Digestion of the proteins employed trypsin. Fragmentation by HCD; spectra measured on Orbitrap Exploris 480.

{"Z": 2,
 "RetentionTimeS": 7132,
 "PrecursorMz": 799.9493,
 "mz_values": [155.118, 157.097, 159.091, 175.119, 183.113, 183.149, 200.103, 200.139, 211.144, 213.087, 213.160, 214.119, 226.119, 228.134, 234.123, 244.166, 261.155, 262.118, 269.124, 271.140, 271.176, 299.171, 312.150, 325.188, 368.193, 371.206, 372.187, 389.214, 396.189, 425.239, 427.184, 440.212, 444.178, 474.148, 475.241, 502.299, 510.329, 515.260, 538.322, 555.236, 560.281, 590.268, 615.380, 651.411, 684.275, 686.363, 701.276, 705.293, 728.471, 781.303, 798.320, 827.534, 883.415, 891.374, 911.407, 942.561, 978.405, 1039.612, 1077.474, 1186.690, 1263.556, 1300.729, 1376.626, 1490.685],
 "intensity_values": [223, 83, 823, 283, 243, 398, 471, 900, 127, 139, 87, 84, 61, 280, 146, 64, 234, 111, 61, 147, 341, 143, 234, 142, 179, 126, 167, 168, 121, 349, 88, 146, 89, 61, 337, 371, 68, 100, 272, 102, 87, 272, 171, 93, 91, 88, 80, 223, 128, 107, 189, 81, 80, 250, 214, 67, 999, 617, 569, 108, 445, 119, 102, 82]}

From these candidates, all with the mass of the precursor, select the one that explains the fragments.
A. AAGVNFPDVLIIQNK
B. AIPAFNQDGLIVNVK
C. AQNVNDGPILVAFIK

It's A: AAGVNFPDVLIIQNK. b and y ions matched: 13 for A, 0 for B and 2 for C.

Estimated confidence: very strong, 99%
Assignments:
200.103	b3
228.134	int AGV
261.155	y2
271.140	int GVN
271.176	a4
299.171	b4
371.206	y3-H2O
372.187	y3-NH3
389.214	y3
396.189	b5-NH3
425.239	int PDVL
502.299	y4
538.322	int PDVLI
560.281	b6
615.380	y5
651.411	int PDVLII
728.471	y6
827.534	y7
942.561	y8
1039.612	y9
1186.690	y10
1300.729	y11